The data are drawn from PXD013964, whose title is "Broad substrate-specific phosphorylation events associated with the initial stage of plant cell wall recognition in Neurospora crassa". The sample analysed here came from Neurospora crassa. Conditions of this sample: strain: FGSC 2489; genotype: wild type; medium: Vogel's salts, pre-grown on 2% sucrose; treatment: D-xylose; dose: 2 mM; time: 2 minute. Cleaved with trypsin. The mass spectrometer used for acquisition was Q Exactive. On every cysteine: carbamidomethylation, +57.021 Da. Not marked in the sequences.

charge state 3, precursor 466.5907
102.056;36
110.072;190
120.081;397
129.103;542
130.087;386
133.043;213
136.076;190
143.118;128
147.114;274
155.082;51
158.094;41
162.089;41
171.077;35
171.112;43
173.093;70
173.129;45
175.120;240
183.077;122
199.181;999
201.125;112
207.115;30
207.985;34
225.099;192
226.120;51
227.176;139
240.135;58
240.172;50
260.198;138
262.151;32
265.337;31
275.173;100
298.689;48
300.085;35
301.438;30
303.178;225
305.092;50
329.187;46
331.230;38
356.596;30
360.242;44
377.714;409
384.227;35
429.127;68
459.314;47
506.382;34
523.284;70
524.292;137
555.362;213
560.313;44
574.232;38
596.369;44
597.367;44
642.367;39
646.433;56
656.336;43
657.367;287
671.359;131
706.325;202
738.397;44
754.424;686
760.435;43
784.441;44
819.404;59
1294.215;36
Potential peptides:
1. LILSGCPPKEQR (secure, 99%)
Calculated mass: 1396.7497 Da
Mass error: +0.4 ppm
Matched intensity: 41%
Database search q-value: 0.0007
Order not shown by the fragments: L3-C6, K9-E10
Marked peaks:
ion	m/z
immonium E	102.056
immonium C(cam)	133.043
y1-NH3	158.094
y1	175.120
a2	199.181
b2	227.176
y2	303.178
int SGC	305.092
y5++	329.187
y6++	377.714
y4	560.313
y5	657.367
y6	754.424